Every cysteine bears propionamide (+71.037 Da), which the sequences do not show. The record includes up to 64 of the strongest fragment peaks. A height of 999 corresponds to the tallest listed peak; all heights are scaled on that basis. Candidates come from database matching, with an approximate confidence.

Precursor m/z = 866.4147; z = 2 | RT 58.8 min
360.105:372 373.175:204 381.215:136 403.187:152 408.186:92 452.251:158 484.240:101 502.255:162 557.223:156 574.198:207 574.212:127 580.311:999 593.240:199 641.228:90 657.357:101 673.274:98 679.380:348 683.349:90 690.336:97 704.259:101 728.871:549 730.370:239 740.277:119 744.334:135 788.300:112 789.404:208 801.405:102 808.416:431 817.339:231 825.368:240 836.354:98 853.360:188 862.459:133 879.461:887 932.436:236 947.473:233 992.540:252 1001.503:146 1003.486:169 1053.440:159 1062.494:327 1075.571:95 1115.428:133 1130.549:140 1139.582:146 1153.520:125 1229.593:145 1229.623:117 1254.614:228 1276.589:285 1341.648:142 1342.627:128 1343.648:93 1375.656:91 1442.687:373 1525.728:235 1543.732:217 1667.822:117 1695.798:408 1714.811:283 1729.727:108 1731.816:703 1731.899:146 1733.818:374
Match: STTTSDM(ox)IAEVGAAFSK
Assignment confidence: 99%
Mods: oxidation on M7 | Elemental formula: C72H118N18O29S | Monoisotopic mass: 1730.8033 Da | Precursor error: +6.7 ppm | Explained intensity: 45% | Backbone bonds with an ion: 12 of 16 | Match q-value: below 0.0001 | Protein match: ATP-dependent (S)-NAD(P)H-hydrate dehydratase (NAXD, Q8IW45) | Protein positions: 327-343 | Species: Homo sapiens | Neutral mass: 1730.815 Da | Stretches of unproven order: S1-T2, G12-A13, F15-K17
Matched peaks:
b(4)-H2O: 373.18
y(3): 381.22
y(4): 452.25
y(6): 580.31
b(6): 593.24
y(7): 679.38
b(7): 740.28
y(8): 808.42
a(8): 825.37
b(8): 853.36
y(9): 879.46
y(10): 992.54
b(10): 1053.44
y(11): 1139.58
y(12): 1254.61
y(13): 1341.65
y(14): 1442.69
y(15)-H2O: 1525.73
y(15): 1543.73
prec: 1731.82

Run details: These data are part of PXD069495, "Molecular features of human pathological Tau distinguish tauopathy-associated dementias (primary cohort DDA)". The origin of the sample is Homo sapiens. Sample conditions: material: cerebral cortex; clinical group: Alzheimer disease; extract: sarkosyl-insoluble fraction. The enzyme used for digestion was trypsin. The instrument was timsTOF Pro.